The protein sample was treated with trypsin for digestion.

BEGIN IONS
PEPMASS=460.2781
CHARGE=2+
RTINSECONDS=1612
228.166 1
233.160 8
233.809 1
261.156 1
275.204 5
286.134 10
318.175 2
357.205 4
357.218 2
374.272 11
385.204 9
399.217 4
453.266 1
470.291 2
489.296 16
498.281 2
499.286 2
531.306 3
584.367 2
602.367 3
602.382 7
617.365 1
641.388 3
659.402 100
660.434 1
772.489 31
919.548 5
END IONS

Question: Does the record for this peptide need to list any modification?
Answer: Negative.

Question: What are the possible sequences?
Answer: FLGLDVKK, very high

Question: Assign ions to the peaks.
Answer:
275.204,y2+ +KK
374.272,y3+ +V
489.296,y4+ +D
602.382,y5+ +L
659.402,y6+ +G
772.489,y7+ +L
261.156,b2+ +FL
318.175,b3+ +G
584.367,y5-H2O+
641.388,y6-H2O+
233.160,a2+
919.548,precursor+
385.204,int(GLDV)
399.217,int(LGLD)

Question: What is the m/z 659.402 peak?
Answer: mz=659.402; ion=y6+; description=the last 6 residues (GLDVKK), charge 1+

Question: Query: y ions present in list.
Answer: y2, y3, y4, y5, y6 and y7.